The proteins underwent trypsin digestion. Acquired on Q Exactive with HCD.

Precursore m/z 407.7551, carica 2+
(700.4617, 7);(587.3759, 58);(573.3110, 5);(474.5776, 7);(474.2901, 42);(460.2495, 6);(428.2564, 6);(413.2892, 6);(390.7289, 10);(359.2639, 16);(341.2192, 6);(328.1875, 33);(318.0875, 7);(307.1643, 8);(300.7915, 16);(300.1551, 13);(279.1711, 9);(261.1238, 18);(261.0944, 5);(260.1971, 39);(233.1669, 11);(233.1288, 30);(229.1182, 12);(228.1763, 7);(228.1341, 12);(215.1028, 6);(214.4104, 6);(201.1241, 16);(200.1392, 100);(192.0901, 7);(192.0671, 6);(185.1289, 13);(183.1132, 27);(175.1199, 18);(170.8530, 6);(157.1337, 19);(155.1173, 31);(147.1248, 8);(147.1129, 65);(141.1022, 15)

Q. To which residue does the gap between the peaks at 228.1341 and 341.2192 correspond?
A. Taking the difference yields 113.0851, in agreement with leucine or isoleucine (L/I), residue mass 113.0841.

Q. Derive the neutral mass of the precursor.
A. 813.496 Da [(m/z − 1.00728) × 2].

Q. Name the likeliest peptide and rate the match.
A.
* NLLDVIK - 99%

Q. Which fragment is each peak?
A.
147.1129,y1+
200.1392,a2+
201.1241,int(LD-CO)
215.1028,int(DV)
228.1341,b2+
229.1182,int(LD)
260.1971,y2+
328.1875,int(LDV)
341.2192,b3+
359.2639,y3+
474.2901,y4+
587.3759,y5+
700.4617,y6+

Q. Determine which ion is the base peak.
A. The m/z 200.1392 peak is a2+, meaning the first 2 residues (NL), charge 1+, minus CO.